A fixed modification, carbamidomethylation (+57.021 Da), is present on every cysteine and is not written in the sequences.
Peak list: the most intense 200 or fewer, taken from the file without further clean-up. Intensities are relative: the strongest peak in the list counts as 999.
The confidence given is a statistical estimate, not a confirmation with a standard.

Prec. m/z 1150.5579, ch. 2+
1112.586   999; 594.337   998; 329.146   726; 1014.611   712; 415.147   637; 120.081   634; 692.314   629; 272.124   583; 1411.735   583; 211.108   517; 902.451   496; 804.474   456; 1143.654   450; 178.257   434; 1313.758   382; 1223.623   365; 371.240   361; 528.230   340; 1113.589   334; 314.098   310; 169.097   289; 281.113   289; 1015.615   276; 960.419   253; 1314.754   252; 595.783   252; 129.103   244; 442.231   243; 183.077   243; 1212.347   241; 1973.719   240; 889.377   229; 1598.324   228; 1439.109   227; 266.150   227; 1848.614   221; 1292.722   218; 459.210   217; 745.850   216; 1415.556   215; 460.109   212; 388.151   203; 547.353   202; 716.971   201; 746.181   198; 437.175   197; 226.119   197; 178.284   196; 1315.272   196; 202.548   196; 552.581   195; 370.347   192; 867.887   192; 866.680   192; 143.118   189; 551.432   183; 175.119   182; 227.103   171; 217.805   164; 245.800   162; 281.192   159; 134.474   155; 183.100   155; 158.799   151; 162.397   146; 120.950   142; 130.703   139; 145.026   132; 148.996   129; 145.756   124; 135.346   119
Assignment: DSETIEDVAVEPLPLPGS(ph)PVR
Chance of being right: 90%
PTMs: phosphorylation on S18
Elemental formula: C97H159N24O38P
Explained intensity: 46%
Backbone bonds with an ion: 7 of 20
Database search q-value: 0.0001
Protein: 40S small subunit processome assembly factor 1 (Fsaf1, Q8CIL4)
Order not fixed by the main ion series: D1-V8, V10-E11, P12-L13, P14-L15, P16-S18, P19-V20
Annotated peaks: 175.12 is y(1), 371.24 is y(3), 692.31 is y(6), 902.45 is y(8), 1112.59 is y(10), 1411.74 is y(13), 889.38 is b(8), 960.42 is b(9), 594.34 is y(6)-H3PO4, 804.47 is y(8)-H3PO4, 1014.61 is y(10)-H3PO4, 1143.65 is y(11)-H3PO4, 1223.62 is y(11)-H2O, 1313.76 is y(13)-H3PO4, 314.10 is b(3)-H2O, 415.15 is b(4)-H2O, 528.23 is b(5)-H2O, 227.10 is int EP, 459.21 is int TIED, 1015.62 is y(10)-H3PO4 13C, 1113.59 is y(10) 13C, 1314.75 is y(13)-H3PO4 13C

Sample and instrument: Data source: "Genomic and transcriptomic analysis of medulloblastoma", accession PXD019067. Sample from Mus musculus. Experimental condition: material: cerebellar neural progenitor cells (primary culture); extract: phosphopeptides. The peptides come from proteins digested with trypsin. MS used: LTQ Orbitrap Elite.